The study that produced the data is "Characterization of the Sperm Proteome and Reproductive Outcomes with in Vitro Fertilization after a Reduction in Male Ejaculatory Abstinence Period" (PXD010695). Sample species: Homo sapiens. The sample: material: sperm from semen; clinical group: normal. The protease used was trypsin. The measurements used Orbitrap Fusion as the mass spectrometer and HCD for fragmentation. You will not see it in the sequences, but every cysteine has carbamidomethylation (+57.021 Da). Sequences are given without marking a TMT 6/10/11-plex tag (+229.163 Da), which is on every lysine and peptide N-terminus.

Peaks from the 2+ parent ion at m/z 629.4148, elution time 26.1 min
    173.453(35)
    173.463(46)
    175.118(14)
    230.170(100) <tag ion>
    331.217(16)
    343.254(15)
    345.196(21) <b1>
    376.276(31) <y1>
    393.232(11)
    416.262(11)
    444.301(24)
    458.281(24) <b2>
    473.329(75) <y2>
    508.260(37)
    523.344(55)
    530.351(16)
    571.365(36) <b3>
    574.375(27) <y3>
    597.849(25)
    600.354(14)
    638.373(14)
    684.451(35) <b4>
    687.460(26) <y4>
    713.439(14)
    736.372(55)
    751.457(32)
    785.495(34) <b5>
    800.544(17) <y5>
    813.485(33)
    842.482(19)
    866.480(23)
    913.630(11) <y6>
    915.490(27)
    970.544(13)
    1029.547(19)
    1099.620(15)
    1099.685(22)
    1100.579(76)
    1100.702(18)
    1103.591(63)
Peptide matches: {"DLLLTPK": "80%", "DLILTPK": "20%"}
Observed mass: 1256.815 Da